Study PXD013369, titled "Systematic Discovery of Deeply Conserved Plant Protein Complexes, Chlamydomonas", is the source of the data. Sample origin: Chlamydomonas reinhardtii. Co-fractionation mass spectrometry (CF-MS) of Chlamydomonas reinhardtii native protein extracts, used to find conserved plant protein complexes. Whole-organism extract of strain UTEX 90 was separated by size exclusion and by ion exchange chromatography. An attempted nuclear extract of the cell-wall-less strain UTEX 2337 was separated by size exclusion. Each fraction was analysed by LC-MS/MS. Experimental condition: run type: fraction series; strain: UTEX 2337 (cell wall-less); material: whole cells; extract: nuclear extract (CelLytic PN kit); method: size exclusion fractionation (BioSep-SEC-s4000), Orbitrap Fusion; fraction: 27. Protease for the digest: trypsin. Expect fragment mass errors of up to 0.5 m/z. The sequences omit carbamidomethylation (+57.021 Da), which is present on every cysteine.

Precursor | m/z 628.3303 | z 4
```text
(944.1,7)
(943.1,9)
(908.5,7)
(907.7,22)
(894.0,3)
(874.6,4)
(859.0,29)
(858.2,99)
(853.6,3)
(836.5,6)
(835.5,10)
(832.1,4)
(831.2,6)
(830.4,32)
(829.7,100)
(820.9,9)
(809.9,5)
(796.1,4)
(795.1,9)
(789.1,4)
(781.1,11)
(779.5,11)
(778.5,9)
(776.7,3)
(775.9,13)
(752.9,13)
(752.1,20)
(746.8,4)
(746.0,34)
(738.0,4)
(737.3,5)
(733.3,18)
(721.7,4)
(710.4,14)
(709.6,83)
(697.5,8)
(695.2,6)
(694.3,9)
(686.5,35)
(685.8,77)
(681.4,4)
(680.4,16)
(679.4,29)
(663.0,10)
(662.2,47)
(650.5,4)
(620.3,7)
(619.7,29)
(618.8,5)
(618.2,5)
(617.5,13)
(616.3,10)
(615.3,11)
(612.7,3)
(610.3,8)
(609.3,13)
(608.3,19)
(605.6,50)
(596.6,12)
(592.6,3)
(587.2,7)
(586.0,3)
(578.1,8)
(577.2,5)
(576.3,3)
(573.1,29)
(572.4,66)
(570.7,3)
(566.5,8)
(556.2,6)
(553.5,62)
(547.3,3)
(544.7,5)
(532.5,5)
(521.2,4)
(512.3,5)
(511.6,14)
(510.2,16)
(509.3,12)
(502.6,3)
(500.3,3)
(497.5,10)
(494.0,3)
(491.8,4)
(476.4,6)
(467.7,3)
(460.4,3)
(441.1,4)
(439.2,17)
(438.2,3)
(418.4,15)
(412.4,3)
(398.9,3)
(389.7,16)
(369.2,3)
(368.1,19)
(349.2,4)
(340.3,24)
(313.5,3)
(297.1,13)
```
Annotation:
mz,ion
460.4,y5
694.3,y15^2+
829.7,y18^2+
553.5,y18^3+
858.2,y19^2+
572.4,y19^3+
907.7,y20^2+
605.6,y20^3+
943.1,y21^2+
662.2,y22^3+
685.8,y23^3+
709.6,y24^3+
733.3,y25^3+
775.9,y27^3+
697.5,b9
853.6,b11
297.1,b4-NH3
368.1,b5-NH3
439.2,b6-NH3
509.3,b7-H2O
510.2,b7-NH3
608.3,b8-H2O
679.4,b9-H2O
778.5,b10-H2O
781.1,y17^2+ or b19-H2O^2+
369.2,b5-NH3 iso1
680.4,b9-H2O iso1
Top candidate: QGAGAAAVAVGPSSSKPAAGGQTEAGGKK
How sure: very strong, 99%
Mods: none
Error: +1.4 ppm
Intensity explained: 56%
From protein: SAM-dependent MTase RsmB/NOP-type domain-containing protein (CHLRE_06g273413v5, A0A2K3DNJ8)
Residues: 810-838
Taxon: Chlamydomonas reinhardtii
Precursor neutral mass: 2509.292 Da
Stretches of unproven order: Q1-G2, A3-G4, P12-S14, S15-E24, A25-K29